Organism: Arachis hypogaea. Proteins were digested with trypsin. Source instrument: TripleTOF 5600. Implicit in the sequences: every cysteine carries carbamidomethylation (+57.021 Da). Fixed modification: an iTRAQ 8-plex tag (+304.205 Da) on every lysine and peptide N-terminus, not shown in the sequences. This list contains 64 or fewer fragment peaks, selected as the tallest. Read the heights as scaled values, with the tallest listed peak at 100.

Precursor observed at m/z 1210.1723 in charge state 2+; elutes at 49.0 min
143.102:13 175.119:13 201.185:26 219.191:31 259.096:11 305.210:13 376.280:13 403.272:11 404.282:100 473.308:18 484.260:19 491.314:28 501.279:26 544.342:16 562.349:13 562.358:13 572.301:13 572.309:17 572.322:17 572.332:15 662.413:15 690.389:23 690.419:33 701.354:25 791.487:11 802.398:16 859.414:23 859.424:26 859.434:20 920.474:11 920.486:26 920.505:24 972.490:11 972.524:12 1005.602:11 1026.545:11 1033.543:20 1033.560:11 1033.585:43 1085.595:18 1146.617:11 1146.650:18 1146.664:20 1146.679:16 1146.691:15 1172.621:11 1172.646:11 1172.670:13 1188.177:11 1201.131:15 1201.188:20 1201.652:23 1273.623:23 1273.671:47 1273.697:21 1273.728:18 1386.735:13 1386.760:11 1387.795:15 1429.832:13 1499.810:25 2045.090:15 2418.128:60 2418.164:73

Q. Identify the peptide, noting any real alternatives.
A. VSAQTELITSLLGTEAPTQR
Estimated confidence: 99%

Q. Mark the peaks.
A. {"y1": 175.119, "intact tag": 305.210, "a1": 376.280, "b1": 404.282, "b2-H2O": 473.308, "y4-NH3": 484.260, "b2": 491.314, "y4": 501.279, "b3-H2O": 544.342, "b3": 562.349, "y5": 572.309, "a4": 662.413, "b4": 690.419, "y6": 701.354, "y7": 802.398, "y8": 859.424, "y17-H2O 2+": 920.486, "b6": 920.505, "y9": 972.524, "a7": 1005.602, "b7": 1033.585, "y10": 1085.595, "b8": 1146.664, "y11": 1172.621, "precursor-H2O 2+": 1201.188, "precursor-NH3 2+": 1201.652, "y12": 1273.671, "y13": 1386.760, "b11-H2O": 1429.832}

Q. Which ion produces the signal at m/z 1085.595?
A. mz=1085.595; ion=y10; description=the last 10 residues (LLGTEAPTQR), charge 1+